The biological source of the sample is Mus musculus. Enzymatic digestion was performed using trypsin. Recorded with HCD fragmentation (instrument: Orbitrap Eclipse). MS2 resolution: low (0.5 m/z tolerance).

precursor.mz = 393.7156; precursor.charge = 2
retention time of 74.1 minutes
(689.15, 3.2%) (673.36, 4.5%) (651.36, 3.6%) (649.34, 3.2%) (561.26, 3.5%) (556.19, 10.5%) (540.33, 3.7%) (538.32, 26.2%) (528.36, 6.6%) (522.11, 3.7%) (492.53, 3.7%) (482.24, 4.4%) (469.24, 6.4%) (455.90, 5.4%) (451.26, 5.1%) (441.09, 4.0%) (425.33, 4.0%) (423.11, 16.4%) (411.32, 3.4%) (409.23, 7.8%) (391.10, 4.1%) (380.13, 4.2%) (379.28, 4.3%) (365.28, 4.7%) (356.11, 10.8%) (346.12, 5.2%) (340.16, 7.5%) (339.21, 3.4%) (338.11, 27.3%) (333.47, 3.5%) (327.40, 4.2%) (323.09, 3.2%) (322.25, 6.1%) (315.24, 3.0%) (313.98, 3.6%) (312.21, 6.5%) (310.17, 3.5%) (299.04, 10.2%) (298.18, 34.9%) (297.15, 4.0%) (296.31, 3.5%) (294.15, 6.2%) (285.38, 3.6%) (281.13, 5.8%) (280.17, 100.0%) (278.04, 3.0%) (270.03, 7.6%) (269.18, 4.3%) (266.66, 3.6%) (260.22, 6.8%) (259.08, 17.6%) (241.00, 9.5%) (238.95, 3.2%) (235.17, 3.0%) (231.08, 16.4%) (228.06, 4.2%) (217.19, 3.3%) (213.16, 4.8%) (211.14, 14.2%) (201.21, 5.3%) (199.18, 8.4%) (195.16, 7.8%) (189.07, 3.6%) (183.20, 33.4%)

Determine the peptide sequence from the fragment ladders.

Precursor record: m/z 393.7156 | charge 2+ | neutral mass 785.417 Da.

Reading from the N-terminal end, the b series starts at a proton (1.007):
b2 259.08: +258.07 = perhaps E + E
b3 356.11: +97.03 = P
b4 469.24: +113.13 = L/I
b5 556.19: +86.95 = S
Step from the last b ion to MH+ less water: 212.22 = a gap consistent with D + P, or L/I + V

Combined: <gap 258.07>PLS<gap 212.22>. These steps give only the mass of each gap. L is written for L/I.

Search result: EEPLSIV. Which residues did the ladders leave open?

258.07 Da is EE, whose residues add up to 258.085.
212.22 Da is IV, whose residues add up to 212.152.
The whole peptide comes to 785.417 Da, against 785.417 measured.

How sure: highly likely
Interpreted peaks: 213.16 is y2-H2O; 231.08 is a2 or y2; 241.00 is b2-H2O; 259.08 is b2; 338.11 is b3-H2O; 356.11 is b3; 451.26 is b4-H2O; 469.24 is b4; 528.36 is y5; 538.32 is b5-H2O; 556.19 is b5; 651.36 is b6-H2O